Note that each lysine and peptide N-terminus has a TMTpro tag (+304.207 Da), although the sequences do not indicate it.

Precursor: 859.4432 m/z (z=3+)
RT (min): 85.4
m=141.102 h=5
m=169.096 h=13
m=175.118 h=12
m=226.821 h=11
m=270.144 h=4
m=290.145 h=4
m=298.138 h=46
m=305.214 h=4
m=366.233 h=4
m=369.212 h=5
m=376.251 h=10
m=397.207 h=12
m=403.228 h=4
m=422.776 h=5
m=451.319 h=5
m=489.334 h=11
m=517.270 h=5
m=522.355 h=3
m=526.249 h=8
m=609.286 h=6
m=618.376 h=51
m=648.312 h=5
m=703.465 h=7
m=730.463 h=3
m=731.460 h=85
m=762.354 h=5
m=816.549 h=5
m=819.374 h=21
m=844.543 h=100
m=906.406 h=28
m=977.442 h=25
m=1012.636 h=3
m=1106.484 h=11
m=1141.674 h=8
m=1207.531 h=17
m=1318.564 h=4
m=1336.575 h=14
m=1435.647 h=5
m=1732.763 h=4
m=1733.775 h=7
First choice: ALEIIPAEVETEASGNMNLDR
Reliability: firm
Close rivals: none found
Monoisotopic mass: 2575.3124 Da | Matched intensity: 92% | Cleavages seen: 19 of 20 | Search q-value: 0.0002 | Organism: Bdellovibrio bacteriovorus | Measured neutral mass: 2575.308 Da
Peak identities: y1 = 175.12, y2 = 290.15, y3 = 403.23, y4 = 517.27, y5 = 648.31, y6 = 762.35, y7 = 819.37, y8 = 906.41, y9 = 977.44, y10 = 1106.48, y11 = 1207.53, y12 = 1336.58, y13 = 1435.65, y16 = 1732.76, b1 = 376.25, b2 = 489.33, b3 = 618.38, b4 = 731.46, b5 = 844.54, b7 = 1012.64, b8 = 1141.67, y12-H2O = 1318.56, a4 = 703.47, a5 = 816.55, int. PA-CO = 141.10, int. PA = 169.10, int. PAE = 298.14, int. PAEV = 397.21, int. PAEVE = 526.25, whole tag = 305.21, y16 isotope = 1733.78

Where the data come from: Species: Bdellovibrio bacteriovorus HD100. Sample details: strain: HD100 and K-12 MG1655; material: cell pellet; genotype: wild type; medium: Ca/HEPES buffer. Cleaved with trypsin. Measurements were performed with Orbitrap Fusion Lumos as the instrument.